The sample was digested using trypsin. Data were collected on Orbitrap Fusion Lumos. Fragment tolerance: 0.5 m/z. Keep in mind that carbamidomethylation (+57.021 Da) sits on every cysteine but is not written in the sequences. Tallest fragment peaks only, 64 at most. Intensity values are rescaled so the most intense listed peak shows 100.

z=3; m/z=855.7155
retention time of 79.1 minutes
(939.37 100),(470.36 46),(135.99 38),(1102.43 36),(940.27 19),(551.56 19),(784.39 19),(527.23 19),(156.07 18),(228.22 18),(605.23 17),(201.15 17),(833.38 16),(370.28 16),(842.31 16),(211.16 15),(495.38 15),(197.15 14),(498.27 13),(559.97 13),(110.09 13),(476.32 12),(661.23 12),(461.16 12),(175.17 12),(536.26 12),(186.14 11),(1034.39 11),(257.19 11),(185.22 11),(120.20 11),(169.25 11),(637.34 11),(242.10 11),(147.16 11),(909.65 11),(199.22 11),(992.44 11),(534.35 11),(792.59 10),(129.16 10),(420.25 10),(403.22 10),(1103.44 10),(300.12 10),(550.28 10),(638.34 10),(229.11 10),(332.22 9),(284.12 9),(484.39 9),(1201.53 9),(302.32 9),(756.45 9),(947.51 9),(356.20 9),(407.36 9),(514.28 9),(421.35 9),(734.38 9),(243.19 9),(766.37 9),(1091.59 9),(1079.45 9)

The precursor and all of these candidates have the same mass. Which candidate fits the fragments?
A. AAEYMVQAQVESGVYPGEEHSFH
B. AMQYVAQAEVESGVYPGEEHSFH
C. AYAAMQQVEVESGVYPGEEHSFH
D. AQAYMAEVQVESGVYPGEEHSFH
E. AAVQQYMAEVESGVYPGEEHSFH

E, peptide AAVQQYMAEVESGVYPGEEHSFH. Looking at matched b and y ions, we get 11 for A, 12 for B, 11 for C, 11 for D and 17 for E.

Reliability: very high
Identified fragments:
- 110.09: imm. H
- 120.20: imm. F
- 135.99: imm. Y
- 156.07: y1+
- 242.10: b3+
- 370.28: b4+
- 470.36: y8++
- 498.27: b5+
- 527.23: y4+
- 661.23: b6+
- 842.31: y7+
- 939.37: y8+
- 940.27: y8+ iso1
- 992.44: b9+
- 1034.39: y18++
- 1079.45: b20-H2O++
- 1091.59: b10+
- 1102.43: y9+
- 1103.44: y9+ iso1
- 1201.53: y10+